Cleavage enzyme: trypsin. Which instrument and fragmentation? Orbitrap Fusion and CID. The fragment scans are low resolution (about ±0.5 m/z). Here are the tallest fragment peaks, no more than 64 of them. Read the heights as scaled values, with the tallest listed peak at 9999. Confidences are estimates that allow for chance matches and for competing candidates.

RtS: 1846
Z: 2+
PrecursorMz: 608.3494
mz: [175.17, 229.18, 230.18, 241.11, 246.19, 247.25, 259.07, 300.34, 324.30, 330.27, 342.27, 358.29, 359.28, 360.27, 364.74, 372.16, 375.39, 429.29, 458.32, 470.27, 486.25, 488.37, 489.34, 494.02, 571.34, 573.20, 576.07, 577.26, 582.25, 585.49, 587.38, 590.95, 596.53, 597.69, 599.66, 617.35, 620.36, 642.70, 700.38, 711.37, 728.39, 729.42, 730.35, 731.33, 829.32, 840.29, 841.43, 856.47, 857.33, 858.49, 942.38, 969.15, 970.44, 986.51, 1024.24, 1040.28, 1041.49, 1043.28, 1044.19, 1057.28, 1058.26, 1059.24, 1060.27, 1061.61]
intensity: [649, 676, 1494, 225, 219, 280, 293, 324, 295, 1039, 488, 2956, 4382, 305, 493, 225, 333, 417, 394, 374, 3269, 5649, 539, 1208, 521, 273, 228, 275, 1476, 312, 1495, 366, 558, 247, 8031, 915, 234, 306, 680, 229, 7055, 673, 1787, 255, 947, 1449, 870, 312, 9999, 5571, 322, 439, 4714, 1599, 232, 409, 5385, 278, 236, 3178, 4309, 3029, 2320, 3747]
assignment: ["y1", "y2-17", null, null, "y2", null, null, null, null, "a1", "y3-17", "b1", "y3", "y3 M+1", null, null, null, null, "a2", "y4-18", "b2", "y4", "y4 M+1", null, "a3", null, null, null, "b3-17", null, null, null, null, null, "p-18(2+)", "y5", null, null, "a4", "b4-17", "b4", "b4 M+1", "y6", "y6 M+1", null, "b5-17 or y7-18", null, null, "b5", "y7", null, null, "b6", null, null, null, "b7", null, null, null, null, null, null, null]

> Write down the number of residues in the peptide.
8 residues.

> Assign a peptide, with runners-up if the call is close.
[TMT6plex]-QQLEELAR (99%)

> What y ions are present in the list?
y1, y2, y3, y4, y5, y6 and y7.

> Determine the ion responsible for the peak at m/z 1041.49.
Ion: b7. m/z: 1041.49. Corresponds to the first 7 residues (QQLEELA), charge 1+.

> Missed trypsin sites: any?
Count: 0.

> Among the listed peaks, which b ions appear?
b1, b2, b4, b5, b6 and b7.